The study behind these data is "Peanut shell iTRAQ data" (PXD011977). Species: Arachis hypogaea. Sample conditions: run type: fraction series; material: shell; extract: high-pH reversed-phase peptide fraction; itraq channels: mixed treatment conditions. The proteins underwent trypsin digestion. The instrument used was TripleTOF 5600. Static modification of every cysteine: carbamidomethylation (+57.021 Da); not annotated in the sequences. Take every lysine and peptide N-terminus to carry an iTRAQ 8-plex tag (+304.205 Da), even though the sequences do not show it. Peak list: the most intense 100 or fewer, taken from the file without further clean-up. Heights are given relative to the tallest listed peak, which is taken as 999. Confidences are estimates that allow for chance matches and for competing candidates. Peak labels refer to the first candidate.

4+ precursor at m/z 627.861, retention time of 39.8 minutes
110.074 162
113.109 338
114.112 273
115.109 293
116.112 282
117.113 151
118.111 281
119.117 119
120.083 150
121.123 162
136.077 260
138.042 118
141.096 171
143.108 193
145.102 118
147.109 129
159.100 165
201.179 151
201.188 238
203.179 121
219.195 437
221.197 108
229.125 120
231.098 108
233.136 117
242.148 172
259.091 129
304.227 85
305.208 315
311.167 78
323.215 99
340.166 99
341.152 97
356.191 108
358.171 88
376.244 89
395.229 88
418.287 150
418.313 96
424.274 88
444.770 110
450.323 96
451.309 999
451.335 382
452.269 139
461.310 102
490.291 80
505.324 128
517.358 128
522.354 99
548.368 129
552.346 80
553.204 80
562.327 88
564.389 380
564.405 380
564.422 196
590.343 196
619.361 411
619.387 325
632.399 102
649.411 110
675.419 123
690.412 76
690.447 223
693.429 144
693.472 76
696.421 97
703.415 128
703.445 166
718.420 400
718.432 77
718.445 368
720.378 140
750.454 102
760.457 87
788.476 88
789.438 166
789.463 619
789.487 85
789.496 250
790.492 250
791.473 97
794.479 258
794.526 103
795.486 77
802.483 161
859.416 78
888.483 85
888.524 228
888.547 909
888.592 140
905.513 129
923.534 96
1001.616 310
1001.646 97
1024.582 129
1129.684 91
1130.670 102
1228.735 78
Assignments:
y1 +K: 451.309
y2 +L: 564.405
y3 +E: 693.429
y4 +T: 794.479
y5 +E: 923.534
y6 +T: 1024.582
b1 +L: 418.287
b2 +S: 505.324
b4 +GG: 619.361
b5 +V: 718.445
b6 +A: 789.463
b7 +V: 888.547
b8 +I: 1001.616
b9 +Q: 1129.684
b10 +V: 1228.735
y3-H2O: 675.419
y5-H2O: 905.513
QVGA internal: 356.191
GAQT internal: 358.171
intact tag: 305.208
reporter ion: 113.109
reporter ion: 114.112
reporter ion: 115.109
reporter ion: 116.112
reporter ion: 117.113
reporter ion: 118.111
reporter ion: 119.117
y4 M+1: 795.486
Top hit: LSGGVAVIQVGAQTETELK
Match confidence: confident, 99%
Mods: only the fixed ones | Calculated mass: 2507.4420 Da | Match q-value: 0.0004 | Neutral mass: 2507.415 Da